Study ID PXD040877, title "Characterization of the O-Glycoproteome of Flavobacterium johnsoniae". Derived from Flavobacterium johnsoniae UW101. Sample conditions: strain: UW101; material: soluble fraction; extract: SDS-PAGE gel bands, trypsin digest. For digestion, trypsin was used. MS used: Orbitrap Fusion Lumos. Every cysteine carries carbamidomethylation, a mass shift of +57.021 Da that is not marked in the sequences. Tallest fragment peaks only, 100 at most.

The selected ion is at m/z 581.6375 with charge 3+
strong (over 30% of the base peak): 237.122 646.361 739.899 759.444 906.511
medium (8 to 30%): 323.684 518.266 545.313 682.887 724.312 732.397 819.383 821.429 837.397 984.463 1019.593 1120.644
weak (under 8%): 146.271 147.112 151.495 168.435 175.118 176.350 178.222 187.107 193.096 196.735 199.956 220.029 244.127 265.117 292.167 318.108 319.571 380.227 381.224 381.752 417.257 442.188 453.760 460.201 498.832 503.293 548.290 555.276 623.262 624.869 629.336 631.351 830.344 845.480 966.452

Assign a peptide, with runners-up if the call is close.
TYDDKTIFITQNRK
Probability correct: 99%

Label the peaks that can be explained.
147.112 is y_1; 417.257 is y_3; 545.313 is y_4; 646.361 is y_5; 323.684 is y_5^2+; 759.444 is y_6; 380.227 is y_6^2+; 906.511 is y_7; 453.760 is y_7^2+; 1019.593 is y_8; 1120.644 is y_9; 624.869 is y_10^2+; 739.899 is y_12^2+; 821.429 is y_13^2+; 265.117 is b_2; 623.262 is b_5; 724.312 is b_6; 837.397 is b_7; 984.463 is b_8; 629.336 is y_5-NH3; 819.383 is b_7-H2O; 966.452 is b_8-H2O; 237.122 is a_2; 244.127 is int(DK); 460.201 is int(DDKT)

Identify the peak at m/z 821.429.
At m/z 821.429: y_13^2+, corresponding to the last 13 residues (YDDKTIFITQNRK), charge 2+.

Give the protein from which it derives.
Phosphatidylglycerol lysyltransferase (Fjoh_3190, A5FF17), residues 578 to 591.